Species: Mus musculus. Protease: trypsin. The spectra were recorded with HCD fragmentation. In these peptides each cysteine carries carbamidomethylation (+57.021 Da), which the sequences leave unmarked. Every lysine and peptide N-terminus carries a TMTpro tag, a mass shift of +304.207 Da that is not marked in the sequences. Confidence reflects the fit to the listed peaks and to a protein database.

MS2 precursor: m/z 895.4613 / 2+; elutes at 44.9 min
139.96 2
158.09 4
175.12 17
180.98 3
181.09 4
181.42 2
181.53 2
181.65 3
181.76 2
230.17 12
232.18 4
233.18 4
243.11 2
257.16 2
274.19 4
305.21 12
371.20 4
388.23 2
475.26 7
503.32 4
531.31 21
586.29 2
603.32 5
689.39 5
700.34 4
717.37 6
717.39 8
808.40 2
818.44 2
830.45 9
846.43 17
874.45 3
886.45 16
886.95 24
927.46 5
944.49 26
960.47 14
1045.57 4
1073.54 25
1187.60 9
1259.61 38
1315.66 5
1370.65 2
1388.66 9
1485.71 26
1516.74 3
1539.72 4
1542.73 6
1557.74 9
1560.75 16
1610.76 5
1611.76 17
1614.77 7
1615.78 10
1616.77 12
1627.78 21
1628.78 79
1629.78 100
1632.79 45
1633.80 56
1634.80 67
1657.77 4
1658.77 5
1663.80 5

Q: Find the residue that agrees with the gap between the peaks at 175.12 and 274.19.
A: Taking the difference yields 99.07, in agreement with valine (V), residue mass 99.07.

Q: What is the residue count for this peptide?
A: Number of residues: 12.

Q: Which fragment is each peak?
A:
mz,ion
175.12,y1 +R
274.19,y2 +V
388.23,y3 +N
475.26,y4 +S
603.32,y5 +Q
717.37,y6 +N
830.45,y7 +L
944.49,y8 +N
1259.61,y10 +WE
1388.66,y11 +E
531.31,b2 +PE
717.39,b3 +W
846.43,b4 +E
960.47,b5 +N
1187.60,b7 +LN
1315.66,b8 +Q
1516.74,b10 +SN
158.09,y1-NH3
257.16,y2-NH3
371.20,y3-NH3
586.29,y5-NH3
700.34,y6-NH3
927.46,y8-NH3
1370.65,y11-H2O
503.32,a2
689.39,a3
818.44,a4
886.45,precursor-H2O^2+
886.95,precursor-NH3^2+
305.21,intact tag

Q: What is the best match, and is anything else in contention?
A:
1. PEWENLNQSNVR (0.99)

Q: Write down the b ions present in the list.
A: b2, b3, b4, b5, b7, b8 and b10.

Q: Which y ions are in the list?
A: y1, y2, y3, y4, y5, y6, y7, y8, y10 and y11.

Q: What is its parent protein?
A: Solute carrier family 12 member 5 (Slc12a5, Q91V14), residues 1059 to 1070.